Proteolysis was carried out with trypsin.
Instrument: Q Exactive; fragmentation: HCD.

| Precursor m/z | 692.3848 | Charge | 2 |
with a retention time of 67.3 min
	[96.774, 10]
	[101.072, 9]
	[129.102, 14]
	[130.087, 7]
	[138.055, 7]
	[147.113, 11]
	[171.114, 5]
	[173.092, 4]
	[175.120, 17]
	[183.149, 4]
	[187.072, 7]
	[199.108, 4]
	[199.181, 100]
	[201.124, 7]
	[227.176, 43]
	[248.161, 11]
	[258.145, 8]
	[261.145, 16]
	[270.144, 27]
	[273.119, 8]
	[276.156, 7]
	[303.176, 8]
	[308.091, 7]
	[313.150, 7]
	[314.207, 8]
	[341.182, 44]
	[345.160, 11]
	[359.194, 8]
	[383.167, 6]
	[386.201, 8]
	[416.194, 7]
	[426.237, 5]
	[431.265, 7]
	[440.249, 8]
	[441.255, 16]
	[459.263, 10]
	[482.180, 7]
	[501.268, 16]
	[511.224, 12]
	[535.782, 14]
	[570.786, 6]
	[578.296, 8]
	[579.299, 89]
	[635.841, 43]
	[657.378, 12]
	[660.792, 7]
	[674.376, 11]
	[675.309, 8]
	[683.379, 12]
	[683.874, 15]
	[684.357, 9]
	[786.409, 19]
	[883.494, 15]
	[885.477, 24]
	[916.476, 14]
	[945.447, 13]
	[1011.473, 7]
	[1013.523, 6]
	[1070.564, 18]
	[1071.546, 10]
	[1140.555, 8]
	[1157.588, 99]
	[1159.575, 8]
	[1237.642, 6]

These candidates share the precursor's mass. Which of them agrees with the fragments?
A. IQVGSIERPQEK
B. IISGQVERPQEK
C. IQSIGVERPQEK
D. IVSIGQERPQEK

IISGQVERPQEK, choice B. Matched ions (b and y): 8 for A, 16 for B, 9 for C and 8 for D.

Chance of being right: 0.99
Interpreted peaks:
a2	199.181
y10	1157.588
y10++	579.299
b2	227.176
y11++	635.841
y7	885.477
y6	786.409
y9	1070.564
y4	501.268
precursor-NH3++	683.874
b8	883.494
y1-H2O	129.102
y9++	535.782
y5	657.378
precursor-H2O++	683.379
y1	147.113
imm Q	101.072
y3-H2O	386.201
int. SGQ	273.119
b3	314.207
y10-NH3	1140.555
y2-H2O	258.145
y2	276.156
int. IS	201.124
y1-NH3	130.087
y10-NH3++	570.786
y8	1013.523
b11	1237.642